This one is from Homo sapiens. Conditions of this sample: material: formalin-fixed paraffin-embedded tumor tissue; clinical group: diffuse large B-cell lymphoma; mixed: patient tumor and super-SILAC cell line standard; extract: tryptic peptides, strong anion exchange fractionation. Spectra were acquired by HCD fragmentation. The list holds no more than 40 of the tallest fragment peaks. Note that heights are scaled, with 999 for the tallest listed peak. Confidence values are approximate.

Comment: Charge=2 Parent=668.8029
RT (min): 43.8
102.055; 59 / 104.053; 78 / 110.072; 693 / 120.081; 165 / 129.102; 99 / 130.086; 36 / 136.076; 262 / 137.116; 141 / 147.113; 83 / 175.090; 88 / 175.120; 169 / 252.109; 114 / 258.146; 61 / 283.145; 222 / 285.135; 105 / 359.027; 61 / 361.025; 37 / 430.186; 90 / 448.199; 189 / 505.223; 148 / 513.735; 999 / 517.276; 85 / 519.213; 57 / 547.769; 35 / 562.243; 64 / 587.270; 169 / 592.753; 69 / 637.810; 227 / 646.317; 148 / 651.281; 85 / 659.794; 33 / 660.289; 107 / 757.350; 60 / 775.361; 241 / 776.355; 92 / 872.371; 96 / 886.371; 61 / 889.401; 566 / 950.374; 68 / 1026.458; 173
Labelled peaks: {"y1 +R": 175.12, "y4 +ENV": 517.28, "y5 +E": 646.32, "y6 +Q[+0.9840]": 775.36, "y7 +N": 889.40, "y8 +H": 1026.46, "y8(2+)": 513.74, "y9(2+) +F": 587.27, "b3 +YFH": 448.20, "b4 +N": 562.24, "y6-H2O": 757.35, "y7-NH3": 872.37, "y8-NH3(2+)": 505.22, "b3-H2O": 430.19, "a2": 283.15, "parent-H2O(2+)": 659.79, "parent-NH3(2+)": 660.29, "internal HN": 252.11, "internal FH": 285.14, "E immonium": 102.06, "H immonium": 110.07, "F immonium": 120.08, "Y immonium": 136.08}
Putative IDs: {"YFHNQ[+0.9840]EENVR": "almost certain, 99%"}
Molecular formula: C58H81N17O20 | Theoretical neutral mass: 1335.5844 Da | Mass error: +5.1 ppm | Intensity explained: 78% | Cleavages seen: 7 of 9 | Neutral mass: 1335.591 Da | Stretches of unproven order: E7-V9